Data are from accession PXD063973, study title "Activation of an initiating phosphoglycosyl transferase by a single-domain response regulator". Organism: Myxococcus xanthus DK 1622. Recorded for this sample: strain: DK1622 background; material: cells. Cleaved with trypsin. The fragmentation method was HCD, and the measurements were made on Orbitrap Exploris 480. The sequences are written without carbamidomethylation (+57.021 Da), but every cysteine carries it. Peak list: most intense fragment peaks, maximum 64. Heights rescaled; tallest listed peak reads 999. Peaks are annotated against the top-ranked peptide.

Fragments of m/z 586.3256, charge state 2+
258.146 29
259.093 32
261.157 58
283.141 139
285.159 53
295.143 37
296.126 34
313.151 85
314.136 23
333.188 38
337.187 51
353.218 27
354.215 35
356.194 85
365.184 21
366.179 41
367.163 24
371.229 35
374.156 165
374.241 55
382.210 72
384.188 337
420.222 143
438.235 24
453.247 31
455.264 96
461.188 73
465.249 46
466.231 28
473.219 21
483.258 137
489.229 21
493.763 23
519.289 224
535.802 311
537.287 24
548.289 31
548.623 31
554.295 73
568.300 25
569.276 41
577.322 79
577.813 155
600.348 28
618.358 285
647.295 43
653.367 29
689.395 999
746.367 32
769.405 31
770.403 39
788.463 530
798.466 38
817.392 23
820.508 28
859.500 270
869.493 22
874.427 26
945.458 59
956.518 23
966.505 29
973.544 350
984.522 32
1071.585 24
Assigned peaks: internal PNA 283.141, a3 285.159, b3-18 295.143, b3-17 296.126, b3 313.151, y3 333.188, a4 356.194, b4-18 366.179, b4-17 367.163, internal PNAV 382.210, b4 384.188, y4 420.222, internal PNAVA 453.247, a5 455.264, b5-18 465.249, b5-17 466.231, b5 483.258, y5 519.289, y11(2+) 535.802, b6 554.295, parent-18(2+) 577.322, parent-17(2+) 577.813, y6-18 600.348, y6 618.358, b7 653.367, y7 689.395, y8 788.463, y9 859.500, y10-17 956.518, y10 973.544
Candidates, best first:
* TPNAVAVVSGTR | almost certain
Chemical formula: C49H86N16O17
Error: +0.8 ppm
Intensity explained: 79%
Backbone bonds with an ion: 9 of 11
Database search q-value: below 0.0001